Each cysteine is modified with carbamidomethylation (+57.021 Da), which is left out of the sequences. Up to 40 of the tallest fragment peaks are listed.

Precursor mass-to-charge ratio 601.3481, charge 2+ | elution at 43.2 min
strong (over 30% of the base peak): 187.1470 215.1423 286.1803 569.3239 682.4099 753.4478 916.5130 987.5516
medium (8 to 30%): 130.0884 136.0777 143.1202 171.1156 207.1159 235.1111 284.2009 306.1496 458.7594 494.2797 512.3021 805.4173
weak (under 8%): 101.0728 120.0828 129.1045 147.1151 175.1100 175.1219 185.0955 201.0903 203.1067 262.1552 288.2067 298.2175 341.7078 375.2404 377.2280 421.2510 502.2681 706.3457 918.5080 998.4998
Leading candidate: TLAYALGHLSR
Estimated probability: 0.99
Next best: none
Elemental formula: C54H88N16O15 | Monoisotopic mass: 1200.6615 Da | Explained intensity: 85% | Cleavages seen: 9 of 10 | From protein: ATP-dependent helicase (BTBSAS_10292, A0A1D2L254) | Precursor neutral mass: 1200.682 Da
Assigned peaks:
- 187.15: a2
- 987.55: y9
- 215.14: b2
- 753.45: y7
- 569.32: y5
- 916.51: y8
- 286.18: b3
- 682.41: y6
- 494.28: y9^2+
- 136.08: Y immonium
- 458.76: y8^2+
- 143.12: internal LG-CO
- 235.11: internal AY
- 512.30: y4
- 207.12: internal AY-CO
- 306.15: internal AYA
- 171.12: internal LG
- 262.16: y2
- 377.23: y7^2+
- 502.27: b5-H2O
- 175.12: y1
- 375.24: y3
- 341.71: y6^2+

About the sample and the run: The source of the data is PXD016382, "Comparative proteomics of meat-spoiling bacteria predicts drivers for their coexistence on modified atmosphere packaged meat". The sample: material: bacterial cells; medium: meat simulation medium; time: exponential growth phase. Enzyme used for proteolysis: trypsin. Instrument and fragmentation method: Q Exactive HF-X, HCD.